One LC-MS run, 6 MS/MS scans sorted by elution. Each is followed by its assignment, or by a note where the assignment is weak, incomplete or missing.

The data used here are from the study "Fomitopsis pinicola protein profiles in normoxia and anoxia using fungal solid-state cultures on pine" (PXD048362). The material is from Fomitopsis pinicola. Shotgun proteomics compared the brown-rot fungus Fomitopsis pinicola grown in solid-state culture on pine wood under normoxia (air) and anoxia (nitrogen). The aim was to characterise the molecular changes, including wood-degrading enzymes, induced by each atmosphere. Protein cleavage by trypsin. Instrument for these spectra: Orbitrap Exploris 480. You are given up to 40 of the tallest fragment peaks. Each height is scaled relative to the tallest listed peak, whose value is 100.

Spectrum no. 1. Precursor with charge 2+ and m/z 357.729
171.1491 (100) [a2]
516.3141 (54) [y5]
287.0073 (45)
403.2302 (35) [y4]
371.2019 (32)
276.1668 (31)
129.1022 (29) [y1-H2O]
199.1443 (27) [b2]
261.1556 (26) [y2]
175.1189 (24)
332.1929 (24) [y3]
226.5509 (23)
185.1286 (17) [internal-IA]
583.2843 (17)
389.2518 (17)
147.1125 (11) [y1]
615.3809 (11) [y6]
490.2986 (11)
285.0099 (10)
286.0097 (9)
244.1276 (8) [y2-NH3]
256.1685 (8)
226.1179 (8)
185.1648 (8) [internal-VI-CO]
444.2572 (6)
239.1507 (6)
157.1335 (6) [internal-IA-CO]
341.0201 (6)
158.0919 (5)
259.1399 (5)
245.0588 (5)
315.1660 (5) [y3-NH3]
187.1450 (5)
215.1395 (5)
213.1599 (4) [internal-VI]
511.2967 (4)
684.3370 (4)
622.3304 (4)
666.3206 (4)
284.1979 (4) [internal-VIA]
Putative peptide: VVIAANK
How sure: firm
PTMs: none
Elemental formula: C32H59N9O9
Calculated mass: 713.4436 Da
Explained intensity: 56%
Cleavages seen: 6 of 6
Order not fixed by the main ion series: none
Further peaks fit a co-eluting peptide: VRDPDTLTR/3 at m/z 358.20, with y1 175.1189, y2 276.1668, b3 371.2019, y3 389.2518, y4 490.2986, b5 583.2843

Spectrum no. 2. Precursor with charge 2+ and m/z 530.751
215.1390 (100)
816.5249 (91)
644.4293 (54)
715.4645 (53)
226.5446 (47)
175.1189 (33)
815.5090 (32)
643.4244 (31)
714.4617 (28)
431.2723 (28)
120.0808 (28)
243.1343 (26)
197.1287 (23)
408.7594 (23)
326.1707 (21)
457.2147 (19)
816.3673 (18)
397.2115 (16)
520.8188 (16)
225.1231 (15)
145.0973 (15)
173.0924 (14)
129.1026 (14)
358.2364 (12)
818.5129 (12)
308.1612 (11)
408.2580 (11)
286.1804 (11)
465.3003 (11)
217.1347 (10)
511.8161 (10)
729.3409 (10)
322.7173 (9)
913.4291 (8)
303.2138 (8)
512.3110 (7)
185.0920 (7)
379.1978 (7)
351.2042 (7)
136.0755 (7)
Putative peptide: none found

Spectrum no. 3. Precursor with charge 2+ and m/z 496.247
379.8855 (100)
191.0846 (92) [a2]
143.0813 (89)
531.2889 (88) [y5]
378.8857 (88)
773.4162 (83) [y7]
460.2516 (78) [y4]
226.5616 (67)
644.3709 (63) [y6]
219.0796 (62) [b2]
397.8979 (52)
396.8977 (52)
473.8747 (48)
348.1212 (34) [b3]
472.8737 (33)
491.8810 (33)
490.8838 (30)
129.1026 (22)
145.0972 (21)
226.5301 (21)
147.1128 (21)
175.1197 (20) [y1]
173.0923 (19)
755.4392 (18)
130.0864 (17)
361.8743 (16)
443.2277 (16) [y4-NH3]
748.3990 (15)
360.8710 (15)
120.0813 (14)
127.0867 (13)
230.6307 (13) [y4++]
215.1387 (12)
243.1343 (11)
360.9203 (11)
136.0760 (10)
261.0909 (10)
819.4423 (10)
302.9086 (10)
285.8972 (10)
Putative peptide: SMELAPSTR
How sure: good
PTMs: none
Elemental formula: C40H70N12O15S
Calculated mass: 990.4804 Da
Explained intensity: 38%
Cleavages seen: 5 of 8
Order not fixed by the main ion series: S1-M2, P6-T8

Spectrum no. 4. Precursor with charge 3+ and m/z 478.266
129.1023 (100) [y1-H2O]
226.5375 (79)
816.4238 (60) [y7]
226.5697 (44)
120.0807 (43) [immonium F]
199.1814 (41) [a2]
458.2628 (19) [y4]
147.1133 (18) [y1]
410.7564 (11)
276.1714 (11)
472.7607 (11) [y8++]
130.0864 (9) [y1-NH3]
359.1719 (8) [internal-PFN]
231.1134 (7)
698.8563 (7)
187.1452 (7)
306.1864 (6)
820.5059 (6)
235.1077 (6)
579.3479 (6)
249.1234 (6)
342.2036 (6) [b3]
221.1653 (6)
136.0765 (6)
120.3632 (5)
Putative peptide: LLDFKPFNPVDK
How sure: good
PTMs: none
Elemental formula: C69H105N15O18
Calculated mass: 1431.7762 Da
Explained intensity: 60%
Cleavages seen: 5 of 11
Order not fixed by the main ion series: L1-D3, P6-N8, P9-D11

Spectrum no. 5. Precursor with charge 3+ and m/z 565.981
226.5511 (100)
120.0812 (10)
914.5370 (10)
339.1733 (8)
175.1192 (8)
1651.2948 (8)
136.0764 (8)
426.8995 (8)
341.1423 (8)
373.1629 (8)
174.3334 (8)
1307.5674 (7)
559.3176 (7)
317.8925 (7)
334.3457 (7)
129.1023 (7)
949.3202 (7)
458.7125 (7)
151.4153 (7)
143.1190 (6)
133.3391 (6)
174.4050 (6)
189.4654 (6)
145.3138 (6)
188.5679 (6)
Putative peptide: unknown

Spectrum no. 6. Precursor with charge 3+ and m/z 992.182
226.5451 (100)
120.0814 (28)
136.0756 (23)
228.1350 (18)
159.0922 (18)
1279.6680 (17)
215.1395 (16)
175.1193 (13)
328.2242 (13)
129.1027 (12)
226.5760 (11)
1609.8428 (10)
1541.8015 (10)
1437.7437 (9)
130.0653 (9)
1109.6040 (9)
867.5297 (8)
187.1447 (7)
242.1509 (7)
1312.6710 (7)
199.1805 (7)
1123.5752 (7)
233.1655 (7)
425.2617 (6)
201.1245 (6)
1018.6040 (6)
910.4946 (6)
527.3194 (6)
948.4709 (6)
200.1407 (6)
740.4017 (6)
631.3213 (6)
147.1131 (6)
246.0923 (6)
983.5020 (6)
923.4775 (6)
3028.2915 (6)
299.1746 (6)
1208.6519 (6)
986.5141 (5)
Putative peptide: unidentified